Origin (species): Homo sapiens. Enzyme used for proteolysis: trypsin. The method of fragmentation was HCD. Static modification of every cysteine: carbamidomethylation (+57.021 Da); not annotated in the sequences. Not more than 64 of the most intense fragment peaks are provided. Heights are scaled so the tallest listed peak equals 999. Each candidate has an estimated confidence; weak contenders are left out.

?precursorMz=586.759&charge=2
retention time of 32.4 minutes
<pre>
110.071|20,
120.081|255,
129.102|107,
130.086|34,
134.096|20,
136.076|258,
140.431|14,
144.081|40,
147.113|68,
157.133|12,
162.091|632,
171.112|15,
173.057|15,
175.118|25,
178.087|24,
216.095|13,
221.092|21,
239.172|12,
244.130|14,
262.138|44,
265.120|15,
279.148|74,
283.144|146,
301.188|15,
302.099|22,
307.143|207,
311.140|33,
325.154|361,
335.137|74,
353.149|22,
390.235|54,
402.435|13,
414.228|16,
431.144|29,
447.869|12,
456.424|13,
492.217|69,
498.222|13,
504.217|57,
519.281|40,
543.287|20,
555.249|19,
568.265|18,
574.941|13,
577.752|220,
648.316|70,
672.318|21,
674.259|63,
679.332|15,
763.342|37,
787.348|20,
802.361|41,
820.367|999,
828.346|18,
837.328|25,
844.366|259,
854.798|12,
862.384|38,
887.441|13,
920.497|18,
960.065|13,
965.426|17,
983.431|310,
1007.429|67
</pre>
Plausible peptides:
1. [Acetyl]-FYGDEEKDK: 0.99
Modified residues: acetylation on the N-terminus
Molecular formula: C52H73N11O20
Theoretical neutral mass: 1171.5033 Da
Intensity explained: 72%
From protein: Calreticulin (CALR, P27797)
Precursor neutral mass: 1171.503 Da
Residues the ladder does not order: none
Assigned peaks: imm F 120.081, y1-H2O 129.102, y1-NH3 130.086, imm Y 136.076, y1 147.113, a1 162.091, internal GD 173.057, internal YG 221.092, y2-H2O 244.130, y2 262.138, internal GDE 302.099, a2 325.154, b2-H2O 335.137, b2 353.149, y3 390.235, y8^2 492.217, y4 519.281, precursor-H2O^2 577.752, y5 648.316, y6 763.342, y7-H2O 802.361, y7 820.367, y8-H2O 965.426, y8 983.431